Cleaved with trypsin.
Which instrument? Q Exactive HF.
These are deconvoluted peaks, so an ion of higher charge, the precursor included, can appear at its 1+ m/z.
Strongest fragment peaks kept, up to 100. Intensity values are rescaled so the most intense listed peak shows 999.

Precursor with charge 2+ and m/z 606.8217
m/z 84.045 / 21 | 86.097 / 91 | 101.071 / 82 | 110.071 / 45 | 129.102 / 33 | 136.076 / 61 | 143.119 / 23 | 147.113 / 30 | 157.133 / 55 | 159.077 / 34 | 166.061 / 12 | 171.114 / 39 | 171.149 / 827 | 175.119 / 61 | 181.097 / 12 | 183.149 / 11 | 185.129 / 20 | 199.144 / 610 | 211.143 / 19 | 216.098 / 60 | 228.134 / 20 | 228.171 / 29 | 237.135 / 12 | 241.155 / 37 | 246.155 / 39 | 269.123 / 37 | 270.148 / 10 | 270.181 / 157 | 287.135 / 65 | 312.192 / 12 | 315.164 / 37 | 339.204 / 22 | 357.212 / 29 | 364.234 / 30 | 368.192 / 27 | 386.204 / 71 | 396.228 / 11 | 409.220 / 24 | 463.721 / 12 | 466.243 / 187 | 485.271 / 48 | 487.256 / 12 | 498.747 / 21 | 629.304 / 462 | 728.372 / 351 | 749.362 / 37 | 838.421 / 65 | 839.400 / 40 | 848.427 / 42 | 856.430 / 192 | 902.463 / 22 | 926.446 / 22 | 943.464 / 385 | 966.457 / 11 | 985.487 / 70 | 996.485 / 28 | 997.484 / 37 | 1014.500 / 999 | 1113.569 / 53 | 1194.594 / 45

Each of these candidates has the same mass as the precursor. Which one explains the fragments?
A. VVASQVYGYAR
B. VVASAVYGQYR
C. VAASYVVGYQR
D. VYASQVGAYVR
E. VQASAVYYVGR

A - VVASQVYGYAR. Ion types: b and y; matched: 14 for A, 9 for B, 4 for C, 2 for D and 4 for E.

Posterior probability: 0.99
Peak identities: 84.045 is Imm-Q-NH3; 101.071 is Imm-Q; 136.076 is Imm-Y; 143.119 is int(VA-CO); 159.077 is int(AS); 171.114 is int(VA); 171.149 is a2+; 175.119 is y1+; 199.144 is b2+; 216.098 is int(SQ); 228.134 is int(QV); 246.155 is y2+; 269.123 is int(ASQ-H2O); 270.181 is b3+; 287.135 is int(ASQ); 315.164 is int(SQV); 339.204 is b4-H2O+; 357.212 is b4+; 386.204 is int(VASQ); 409.220 is y3+; 463.721 is y8-NH3++; 466.243 is y4+; 485.271 is b5+; 498.747 is y9-H2O++; 629.304 is y5+; 728.372 is y6+; 839.400 is y7-NH3+; 856.430 is y7+; 943.464 is y8+; 996.485 is y9-H2O+; 1014.500 is y9+; 1113.569 is y10+